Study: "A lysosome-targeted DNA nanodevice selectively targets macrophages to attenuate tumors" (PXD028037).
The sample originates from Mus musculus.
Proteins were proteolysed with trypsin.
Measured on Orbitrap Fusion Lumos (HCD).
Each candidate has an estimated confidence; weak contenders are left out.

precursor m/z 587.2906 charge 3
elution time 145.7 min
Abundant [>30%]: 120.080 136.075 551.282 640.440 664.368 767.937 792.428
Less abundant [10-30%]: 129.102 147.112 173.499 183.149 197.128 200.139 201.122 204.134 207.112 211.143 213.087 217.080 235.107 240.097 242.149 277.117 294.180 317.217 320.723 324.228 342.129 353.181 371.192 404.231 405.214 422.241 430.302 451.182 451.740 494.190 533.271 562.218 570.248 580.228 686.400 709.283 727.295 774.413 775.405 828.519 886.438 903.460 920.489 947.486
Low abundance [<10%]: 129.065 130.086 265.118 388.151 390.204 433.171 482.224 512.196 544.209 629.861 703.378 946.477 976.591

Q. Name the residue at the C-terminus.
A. That is lysine (K).

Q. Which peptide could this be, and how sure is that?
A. FSSEFELQQLEQFK
Reliability: 99%
Runners-up: none close

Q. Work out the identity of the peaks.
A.
y1 147.112
y2 294.180
y3 422.241
y4 551.282
y5 664.368
y6 792.428
y7 920.489
b2 235.107
b4 451.182
b6 727.295
y1-H2O 129.102
y1-NH3 130.086
y3-H2O 404.231
y3-NH3 405.214
y4-H2O 533.271
y6-H2O 774.413
y6-NH3 775.405
y7-NH3 903.460
y7-H2O++ 451.740
b4-H2O 433.171
b6-H2O 709.283
a2 207.112
int(SE) 217.080
int(LQ) 242.149
int(EF) 277.117
int(ELQ-H2O) 353.181
int(ELQ) 371.192
int(FEL) 390.204
immonium F 120.080

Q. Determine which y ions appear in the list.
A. y1, y2, y3, y4, y5, y6 and y7.

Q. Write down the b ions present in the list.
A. b2, b4 and b6.

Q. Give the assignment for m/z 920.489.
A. m/z 920.489 = y7; the last 7 residues (QQLEQFK), charge 1+.